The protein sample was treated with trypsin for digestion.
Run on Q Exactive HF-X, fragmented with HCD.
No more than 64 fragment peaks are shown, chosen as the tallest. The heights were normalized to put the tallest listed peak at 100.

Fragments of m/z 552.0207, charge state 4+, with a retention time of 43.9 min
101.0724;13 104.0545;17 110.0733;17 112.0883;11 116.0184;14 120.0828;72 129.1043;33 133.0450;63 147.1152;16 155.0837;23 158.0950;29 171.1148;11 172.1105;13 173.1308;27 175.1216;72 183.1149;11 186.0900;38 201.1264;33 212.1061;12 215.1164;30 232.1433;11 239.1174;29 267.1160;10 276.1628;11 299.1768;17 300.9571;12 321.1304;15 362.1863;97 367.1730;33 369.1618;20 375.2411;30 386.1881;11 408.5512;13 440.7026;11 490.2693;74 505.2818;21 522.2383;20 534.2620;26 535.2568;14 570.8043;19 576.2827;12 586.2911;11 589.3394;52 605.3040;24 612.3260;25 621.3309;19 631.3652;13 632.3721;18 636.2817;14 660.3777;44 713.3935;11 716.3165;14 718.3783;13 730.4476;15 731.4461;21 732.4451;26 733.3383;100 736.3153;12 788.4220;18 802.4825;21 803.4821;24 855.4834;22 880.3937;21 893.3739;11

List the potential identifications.
THFKLEVPGMTAC(+57.02)PNC(+57.02)GASK - 99%

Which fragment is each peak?
104.0545,imm. M
110.0733,imm. H
120.0828,imm. F
129.1043,y1-H2O
133.0450,imm. C(cam)
147.1152,y1
239.1174,b2
367.1730,y7^2+
386.1881,b3
505.2818,b9^2+
522.2383,y5
570.8043,b10^2+
612.3260,b11-H2O^2+
621.3309,b11^2+
636.2817,y6
716.3165,y7-NH3
733.3383,y7
855.4834,b7
893.3739,y8